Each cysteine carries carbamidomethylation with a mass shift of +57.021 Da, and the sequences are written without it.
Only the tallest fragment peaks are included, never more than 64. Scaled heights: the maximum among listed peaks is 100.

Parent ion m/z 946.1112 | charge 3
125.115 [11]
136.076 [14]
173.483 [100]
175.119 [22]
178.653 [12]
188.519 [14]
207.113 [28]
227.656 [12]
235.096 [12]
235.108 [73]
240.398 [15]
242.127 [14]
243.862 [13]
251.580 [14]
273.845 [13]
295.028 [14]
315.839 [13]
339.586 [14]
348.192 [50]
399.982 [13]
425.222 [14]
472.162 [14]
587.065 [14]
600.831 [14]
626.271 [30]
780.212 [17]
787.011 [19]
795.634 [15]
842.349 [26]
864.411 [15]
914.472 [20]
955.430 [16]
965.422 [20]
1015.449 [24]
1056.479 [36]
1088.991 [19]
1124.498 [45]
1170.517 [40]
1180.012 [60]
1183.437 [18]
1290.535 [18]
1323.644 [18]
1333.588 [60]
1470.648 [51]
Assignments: 136.076 Y immonium, 175.119 y1+, 207.113 a2+, 235.108 b2+, 348.192 b3+, 626.271 y4+, 842.349 y6+, 955.430 y7+, 1015.449 y16++, 1056.479 y8+, 1088.991 y17++, 1124.498 y18++, 1170.517 y9+, 1180.012 y19-NH3++, 1333.588 y10+, 1470.648 y11+
Plausible peptides:
- AYLLQAFTHASYHYNTITDCYQR, probability 99%
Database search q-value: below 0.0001
Protein: Endoribonuclease Dicer (DICER1, Q9UPY3)
Species: Homo sapiens
Stretches of unproven order: A1-Y2, L4-Q5, T8-Y12, T18-D19, C20-Q22

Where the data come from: The specimen is from Homo sapiens. Experimental condition: strain: HEK293 (PKR suppressed); material: cells; time: 48 h after transfection; extract: GFP-Trap pull-down, tryptic digest. Proteolysis: trypsin. Note that the instrument was Orbitrap Fusion.